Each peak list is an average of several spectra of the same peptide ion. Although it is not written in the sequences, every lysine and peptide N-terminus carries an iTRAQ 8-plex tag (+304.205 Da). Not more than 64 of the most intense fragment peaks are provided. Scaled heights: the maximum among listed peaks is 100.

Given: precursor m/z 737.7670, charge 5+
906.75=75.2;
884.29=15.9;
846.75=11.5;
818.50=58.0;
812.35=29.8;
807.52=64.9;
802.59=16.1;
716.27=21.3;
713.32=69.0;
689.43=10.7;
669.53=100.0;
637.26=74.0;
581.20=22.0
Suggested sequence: GFGFVTMSTAAEVEAAAQQFNGYEFEGRPLR - uncertain
Fragment ions: 669.53 [y11(2+)], 713.32 [b4], 812.35 [b5], 818.50 [y22(3+)], 906.75 [y15(2+)]

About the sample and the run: The sample material stems from Arabidopsis thaliana. Note that fragmentation was by CID. Expect fragment mass errors of up to 0.5 m/z.